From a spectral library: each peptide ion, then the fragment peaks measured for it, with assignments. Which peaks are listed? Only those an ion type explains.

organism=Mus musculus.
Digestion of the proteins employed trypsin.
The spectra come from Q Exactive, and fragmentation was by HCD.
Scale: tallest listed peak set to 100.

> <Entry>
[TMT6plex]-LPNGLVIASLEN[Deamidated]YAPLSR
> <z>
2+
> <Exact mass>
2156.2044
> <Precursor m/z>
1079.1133
| peak_mz | rel_int | ion |
| --- | --- | --- |
| 112.087 | 2 | R-NH3 immonium |
| 136.076 | 3 | Y immonium |
| 158.092 | 4 | y1-NH3+ |
| 175.119 | 12 | y1+ |
| 183.149 | 8 | PL-CO internal |
| 211.145 | 4 | PL internal |
| 212.104 | 4 | PN internal |
| 230.170 | 100 | tag ion |
| 245.125 | 3 | y2-NH3+ |
| 262.152 | 2 | y2+ |
| 269.124 | 9 | PNG internal |
| 285.156 | 2 | NGL internal |
| 298.176 | 2 | PLS internal |
| 315.260 | 31 | a1+ |
| 343.255 | 35 | b1+ |
| 382.209 | 6 | PNGL internal |
| 455.262 | 12 | y4-NH3+ |
| 472.289 | 9 | y4+ |
| 481.278 | 3 | PNGLV internal |
| 526.298 | 2 | y5-NH3+ |
| 543.326 | 3 | y5+ |
| 554.351 | 2 | b3+ |
| 611.371 | 5 | b4+ |
| 688.375 | 3 | y6-H2O+ |
| 689.368 | 2 | y6-NH3+ |
| 696.461 | 6 | a5+ |
| 706.389 | 62 | y6+ |
| 724.456 | 10 | b5+ |
| 821.416 | 6 | y7+ |
| 823.524 | 8 | b6+ |
| 936.615 | 3 | b7+ |
| 937.611 | 4 | b7+ iso1 |
| 1007.648 | 2 | b8+ |
| 1221.611 | 2 | y11+ |
| 1334.693 | 2 | y12+ |
Reliability: 99%